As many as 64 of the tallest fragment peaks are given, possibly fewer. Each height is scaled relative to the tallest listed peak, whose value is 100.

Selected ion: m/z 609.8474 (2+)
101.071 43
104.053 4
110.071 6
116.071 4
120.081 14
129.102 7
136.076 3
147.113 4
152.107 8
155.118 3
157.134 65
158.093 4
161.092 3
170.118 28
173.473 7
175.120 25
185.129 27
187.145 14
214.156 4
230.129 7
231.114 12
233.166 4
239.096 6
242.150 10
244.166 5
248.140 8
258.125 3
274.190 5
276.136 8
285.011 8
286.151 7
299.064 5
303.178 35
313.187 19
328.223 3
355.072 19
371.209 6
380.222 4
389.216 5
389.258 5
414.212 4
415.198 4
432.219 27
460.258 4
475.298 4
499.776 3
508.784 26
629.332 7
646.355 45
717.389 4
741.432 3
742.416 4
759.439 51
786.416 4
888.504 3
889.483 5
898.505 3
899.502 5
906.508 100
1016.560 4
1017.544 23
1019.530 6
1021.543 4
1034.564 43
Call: ALQFLK[hydroxyisobutyryl]EQR, highly likely
Modified residues: hydroxyisobutyrylation on K6 | Molecular formula: C55H91N15O16 | Precursor mass error: +2.8 ppm | Share of listed intensity explained: 75% | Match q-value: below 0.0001
Matched peaks:
101.071	imm Q
120.081	imm F
157.134	a2+
158.093	y1-NH3+
175.120	y1+
185.129	b2+
214.156	LQ-CO internal
242.150	LQ internal
248.140	QF-CO internal
276.136	QF internal
286.151	y2-NH3+
303.178	y2+
313.187	b3+
328.223	LK[hydroxyisobutyryl] internal
380.222	y5++
414.212	y3-H2O+
415.198	y3-NH3+
432.219	y3+
460.258	b4+
508.784	y7-H2O++
629.332	y4-NH3+
646.355	y4+
741.432	y5-H2O+
742.416	y5-NH3+
759.439	y5+
888.504	y6-H2O+
889.483	y6-NH3+
898.505	b7-H2O+
906.508	y6+
1016.560	y7-H2O+
1017.544	y7-NH3+
1034.564	y7+

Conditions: Derived from Mus musculus. The digestion used trypsin. MS/MS on Q Exactive Plus, fragmentation by HCD.